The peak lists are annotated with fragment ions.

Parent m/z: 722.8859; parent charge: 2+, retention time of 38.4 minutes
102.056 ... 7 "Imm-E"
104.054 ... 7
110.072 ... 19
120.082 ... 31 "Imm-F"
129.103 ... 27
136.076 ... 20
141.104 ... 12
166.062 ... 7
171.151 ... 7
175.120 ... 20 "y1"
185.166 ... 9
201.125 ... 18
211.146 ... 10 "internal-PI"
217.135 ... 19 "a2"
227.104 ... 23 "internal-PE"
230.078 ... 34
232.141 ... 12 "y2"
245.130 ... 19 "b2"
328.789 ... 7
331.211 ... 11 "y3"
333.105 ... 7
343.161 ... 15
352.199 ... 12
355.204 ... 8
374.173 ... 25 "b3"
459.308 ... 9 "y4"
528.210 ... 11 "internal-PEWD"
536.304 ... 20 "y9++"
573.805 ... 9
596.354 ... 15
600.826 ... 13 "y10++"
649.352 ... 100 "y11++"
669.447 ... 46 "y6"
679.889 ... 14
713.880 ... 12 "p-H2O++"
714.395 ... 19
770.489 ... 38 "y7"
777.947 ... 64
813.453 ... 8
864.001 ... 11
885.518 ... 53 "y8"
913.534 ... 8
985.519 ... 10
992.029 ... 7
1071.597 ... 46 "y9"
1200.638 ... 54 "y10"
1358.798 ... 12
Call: FPEWDTPIKVGR
Reliability: 0.99
Modified residues: none; Chemical formula: C68H101N17O18; Calculated monoisotopic mass: 1443.7510 Da; Precursor error: +4.3 ppm; Explained intensity: 60%; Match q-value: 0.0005; Precursor neutral mass: 1443.757 Da; Specificity: one end was not made by the enzyme

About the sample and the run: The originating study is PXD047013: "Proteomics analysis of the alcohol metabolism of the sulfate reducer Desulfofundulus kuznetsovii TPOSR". Source species: Desulfofundulus sp. TPOSR. The sample: strain: TPOSR (DSM 110707); genome: GCF_011393055.1; material: cells; treatment: lactate (20 mM) as electron donor; time: mid-exponential phase. The digesting enzyme was trypsin. Fragment spectra were generated by HCD and measured on Orbitrap Exploris 480.